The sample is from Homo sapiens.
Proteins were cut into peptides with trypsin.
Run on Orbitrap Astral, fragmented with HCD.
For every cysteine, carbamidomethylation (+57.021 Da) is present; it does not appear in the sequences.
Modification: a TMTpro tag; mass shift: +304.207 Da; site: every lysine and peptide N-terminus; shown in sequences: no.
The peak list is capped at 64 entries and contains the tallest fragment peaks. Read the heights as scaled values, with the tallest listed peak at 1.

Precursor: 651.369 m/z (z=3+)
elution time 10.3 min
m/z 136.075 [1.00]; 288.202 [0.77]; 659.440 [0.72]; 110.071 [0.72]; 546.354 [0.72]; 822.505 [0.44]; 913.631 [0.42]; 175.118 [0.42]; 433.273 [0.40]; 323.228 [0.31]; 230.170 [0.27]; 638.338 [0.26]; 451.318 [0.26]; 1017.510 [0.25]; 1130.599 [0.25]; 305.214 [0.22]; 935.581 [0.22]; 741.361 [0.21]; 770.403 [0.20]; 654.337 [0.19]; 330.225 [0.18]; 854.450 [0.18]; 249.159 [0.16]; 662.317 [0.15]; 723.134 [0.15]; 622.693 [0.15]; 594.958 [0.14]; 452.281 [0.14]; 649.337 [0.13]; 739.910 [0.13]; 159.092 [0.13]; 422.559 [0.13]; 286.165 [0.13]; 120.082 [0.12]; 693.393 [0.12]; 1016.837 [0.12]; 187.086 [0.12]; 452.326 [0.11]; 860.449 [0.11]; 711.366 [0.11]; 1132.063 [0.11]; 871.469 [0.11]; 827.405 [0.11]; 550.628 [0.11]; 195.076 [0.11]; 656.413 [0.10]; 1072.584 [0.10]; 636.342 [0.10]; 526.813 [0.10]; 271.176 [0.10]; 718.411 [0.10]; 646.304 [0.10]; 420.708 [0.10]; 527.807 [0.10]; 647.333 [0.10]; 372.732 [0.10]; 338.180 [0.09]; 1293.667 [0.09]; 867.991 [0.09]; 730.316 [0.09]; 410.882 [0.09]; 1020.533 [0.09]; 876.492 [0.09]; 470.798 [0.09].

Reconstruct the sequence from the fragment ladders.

The precursor's neutral mass is 1951.085 Da, given m/z 651.369 and charge 3+.

y ions in order from the C-terminus, measured from water plus a proton (19.018):
y1 175.118: +156.100 = R
y2 288.202: +113.084 = L/I
y? 654.337: +366.135 = an unassigned stretch
y? 741.361: +87.024 = S
y? 854.450: +113.089 = L/I
y? 1017.510: +163.060 = Y
y? 1130.599: +113.089 = L/I
y? 1293.667: +163.068 = Y
MH+ exceeds the last y ion by 658.43, corresponding to an unassigned stretch

b series read N-terminus first; origin at a proton (1.007):
b1 433.273: +432.266 = Q with the terminal +304.21
b2 546.354: +113.081 = L/I
b3 659.440: +113.086 = L/I
b4 822.505: +163.065 = Y
b5 935.581: +113.076 = L/I

Combined: QLLYLYLS(366.135 Da)LR. These steps give only the mass of each gap. Mass does not tell L from I, so L stands for either.

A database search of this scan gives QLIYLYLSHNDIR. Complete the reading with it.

366.135: HND, 366.129 by calculation
Its calculated mass is 1951.085 Da, and the precursor gives 1951.085.

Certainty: near certain
Annotated peaks:
| m/z | ion |
|---|---|
| 175.118 | y1 +R |
| 288.202 | y2 +I |
| 654.337 | y5 +HND |
| 741.361 | y6 +S |
| 854.450 | y7 +L |
| 1017.510 | y8 +Y |
| 1130.599 | y9 +L |
| 1293.667 | y10 +Y |
| 647.333 | y10++ |
| 433.273 | b1 +Q |
| 546.354 | b2 +L |
| 659.440 | b3 +I |
| 822.505 | b4 +Y |
| 935.581 | b5 +L |
| 718.411 | b9++ |
| 271.176 | y2-NH3 |
| 638.338 | y10-H2O++ |
| 338.180 | int. LSH |
| 110.071 | H immonium |
| 136.075 | Y immonium |
| 305.214 | tag ion |